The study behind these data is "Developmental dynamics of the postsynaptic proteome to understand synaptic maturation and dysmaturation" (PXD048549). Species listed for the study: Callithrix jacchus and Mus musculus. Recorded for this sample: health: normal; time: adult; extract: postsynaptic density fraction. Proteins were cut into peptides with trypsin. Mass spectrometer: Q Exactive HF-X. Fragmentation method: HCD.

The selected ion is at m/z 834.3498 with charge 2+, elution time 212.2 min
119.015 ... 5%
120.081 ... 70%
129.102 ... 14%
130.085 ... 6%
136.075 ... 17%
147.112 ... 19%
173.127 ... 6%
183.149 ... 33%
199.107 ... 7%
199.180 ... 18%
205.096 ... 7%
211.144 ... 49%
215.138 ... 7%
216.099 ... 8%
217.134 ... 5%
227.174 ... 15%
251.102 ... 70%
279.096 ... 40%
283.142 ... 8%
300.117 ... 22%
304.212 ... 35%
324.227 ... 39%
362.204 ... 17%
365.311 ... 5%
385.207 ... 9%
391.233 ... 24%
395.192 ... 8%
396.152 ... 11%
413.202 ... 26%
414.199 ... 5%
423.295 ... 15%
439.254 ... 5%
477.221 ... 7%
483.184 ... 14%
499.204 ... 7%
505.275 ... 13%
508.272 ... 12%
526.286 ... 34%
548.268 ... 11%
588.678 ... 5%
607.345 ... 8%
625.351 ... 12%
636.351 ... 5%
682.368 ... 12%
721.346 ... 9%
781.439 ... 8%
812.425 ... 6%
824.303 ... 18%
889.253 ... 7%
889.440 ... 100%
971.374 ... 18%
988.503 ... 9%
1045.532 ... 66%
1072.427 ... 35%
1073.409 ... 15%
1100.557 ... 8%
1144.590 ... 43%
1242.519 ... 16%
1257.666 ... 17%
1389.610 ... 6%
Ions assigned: 147.112 [y(1)+], 362.204 [y(3)+], 548.268 [y(5)+], 824.303 [y(7)+], 971.374 [y(8)+], 1072.427 [y(9)+], 1242.519 [y(11)+], 1389.610 [y(12)+], 279.096 [b(2)+], 483.184 [b(4)+], 129.102 [y(1)-H2O+], 130.085 [y(1)-NH3+], 251.102 [a(2)+], 120.081 [imm F], 136.075 [imm Y]
Possible identities:
1) DYFGLTFC[+58.0055]DADSQK (confidence 99%)
Modifications: carboxymethylation on C8
Molecular formula: C73H102N16O27S
Theoretical neutral mass: 1666.6821 Da
Bond coverage: 9 of 13
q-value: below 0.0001
Measured neutral mass: 1666.685 Da
Order taken from the database: D1-Y2, C8-D9, A10-D11, S12-Q13